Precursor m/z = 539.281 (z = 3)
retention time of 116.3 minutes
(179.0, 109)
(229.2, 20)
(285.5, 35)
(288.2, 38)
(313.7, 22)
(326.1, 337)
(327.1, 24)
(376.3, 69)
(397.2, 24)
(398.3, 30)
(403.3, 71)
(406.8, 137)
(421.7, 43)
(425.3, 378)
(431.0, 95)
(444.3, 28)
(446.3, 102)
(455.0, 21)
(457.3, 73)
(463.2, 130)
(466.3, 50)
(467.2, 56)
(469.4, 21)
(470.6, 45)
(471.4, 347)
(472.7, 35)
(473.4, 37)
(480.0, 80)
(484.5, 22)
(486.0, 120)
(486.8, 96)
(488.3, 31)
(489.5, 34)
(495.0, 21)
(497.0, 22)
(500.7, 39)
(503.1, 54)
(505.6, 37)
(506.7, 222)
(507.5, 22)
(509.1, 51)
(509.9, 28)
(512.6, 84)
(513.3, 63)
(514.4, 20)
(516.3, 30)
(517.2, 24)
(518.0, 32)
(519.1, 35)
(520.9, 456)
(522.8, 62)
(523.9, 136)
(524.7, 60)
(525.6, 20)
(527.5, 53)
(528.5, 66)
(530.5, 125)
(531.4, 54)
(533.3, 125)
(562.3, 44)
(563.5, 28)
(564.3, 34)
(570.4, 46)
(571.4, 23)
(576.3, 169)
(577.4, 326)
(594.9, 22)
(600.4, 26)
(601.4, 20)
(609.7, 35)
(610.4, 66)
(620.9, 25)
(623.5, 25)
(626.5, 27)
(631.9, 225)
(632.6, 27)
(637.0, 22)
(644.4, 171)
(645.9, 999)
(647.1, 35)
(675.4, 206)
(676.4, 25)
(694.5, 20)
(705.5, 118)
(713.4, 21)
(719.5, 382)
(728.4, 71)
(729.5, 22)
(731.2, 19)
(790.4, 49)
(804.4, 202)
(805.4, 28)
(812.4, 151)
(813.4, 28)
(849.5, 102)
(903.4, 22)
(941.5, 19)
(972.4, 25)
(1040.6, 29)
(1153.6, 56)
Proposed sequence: (tmt)-TLSLC(cam)HVIHFC(cam) (near certain)
Elemental formula: C69[13C]4H115N18[15N]O18S2 | Monoisotopic mass: 1614.8213 Da | Share of listed intensity explained: 55% | Taxon: Homo sapiens | Termini: one end was not made by the enzyme | Order taken from the database: T1-L2, S3-L4
Peak identities: y1 = 179.0; y2 = 326.1; y6²⁺ = 406.8; b9³⁺ = 431.0; b2 = 444.3; y3 = 463.2; b6²⁺ = 471.4; b10³⁺ = 480.0; b3-H2O = 513.3; b3-H2O+i = 514.4; b7²⁺ = 520.9; parent-H2O³⁺ = 533.3; y4 = 576.3; b8²⁺ = 577.4; b4 = 644.4; b9²⁺ = 645.9; y5 = 675.4; y5+i = 676.4; b10²⁺ = 719.5; b5 = 804.4; b5+i = 805.4; y6 = 812.4; y6+i = 813.4; b6 = 941.5; y7 = 972.4; b7 = 1040.6; b8 = 1153.6

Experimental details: Sample source (organism): Homo sapiens. Digestion was done with trypsin. Instrument and fragmentation method: Orbitrap Fusion Lumos, CID. Fragments were measured at unit resolution, so match them within 0.5 m/z.